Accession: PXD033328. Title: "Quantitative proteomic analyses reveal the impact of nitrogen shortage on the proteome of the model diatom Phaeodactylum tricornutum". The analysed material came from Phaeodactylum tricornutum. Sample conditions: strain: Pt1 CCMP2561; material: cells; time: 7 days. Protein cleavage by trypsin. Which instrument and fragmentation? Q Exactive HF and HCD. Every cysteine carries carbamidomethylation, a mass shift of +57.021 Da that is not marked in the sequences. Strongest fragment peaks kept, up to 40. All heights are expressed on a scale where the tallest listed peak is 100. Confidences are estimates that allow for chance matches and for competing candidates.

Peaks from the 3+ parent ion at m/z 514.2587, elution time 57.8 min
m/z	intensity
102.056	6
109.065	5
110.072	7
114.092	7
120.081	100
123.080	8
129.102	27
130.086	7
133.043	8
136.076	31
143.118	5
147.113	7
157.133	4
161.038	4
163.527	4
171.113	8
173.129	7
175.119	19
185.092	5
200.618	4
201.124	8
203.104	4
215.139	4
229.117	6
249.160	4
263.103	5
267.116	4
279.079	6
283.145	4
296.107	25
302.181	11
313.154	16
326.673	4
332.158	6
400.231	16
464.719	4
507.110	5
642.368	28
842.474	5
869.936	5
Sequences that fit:
1. CYFDISIGGKPAGR - 90%
Modifications: only the fixed ones
Molecular formula: C68H105N19O20S
Calculated monoisotopic mass: 1539.7504 Da
Precursor error: +2.5 ppm
Bonds covered: 4 of 13
Protein match: Peptidyl-prolyl cis-trans isomerase (PHATRDRAFT_43152, B7FQT3)
Residues: 6-19
Precursor neutral mass: 1539.754 Da
What each peak is: [(120.081, "imm F"), (136.076, "imm Y"), (642.368, "y7"), (296.107, "a2"), (175.119, "y1"), (400.231, "y4"), (201.124, "internal-IS"), (171.113, "internal-IG"), (133.043, "a1"), (173.129, "internal-IS-CO"), (229.117, "internal-DI"), (842.474, "y9"), (263.103, "internal-FD"), (143.118, "internal-IG-CO"), (200.618, "y4 2+")]